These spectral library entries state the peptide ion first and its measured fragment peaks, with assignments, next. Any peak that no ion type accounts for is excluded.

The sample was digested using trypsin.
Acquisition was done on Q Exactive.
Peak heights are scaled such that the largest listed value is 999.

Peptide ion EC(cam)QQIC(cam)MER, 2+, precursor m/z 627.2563
101.0713 429 imm(Q)
175.1186 494 y1
272.0696 451 b2-H2O
304.1601 148 y2
400.1297 187 b3-H2O
435.1997 136 y3
595.2314 999 y4
708.3135 548 y5
836.3759 449 y6
964.4323 155 y7
Estimated probability: 99%

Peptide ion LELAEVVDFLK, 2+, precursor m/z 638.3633
102.0554 171 imm(E)
120.0811 607 imm(F)
129.1022 187 y1-H2O
130.0863 69 y1-NH3
147.1127 120 y1
157.1336 161 internal LA-CO
185.1287 180 internal LA
201.1233 75 internal EV-CO
215.1392 832 a2
229.1180 123 internal EV
243.1339 999 b2
314.1708 73 internal ELA
356.2167 68 b3
407.2659 48 y3
522.2919 72 y4
621.3615 141 y5
720.4305 179 y6
849.4727 188 y7
920.5116 238 y8
1033.5945 257 y9
Estimated probability: 99%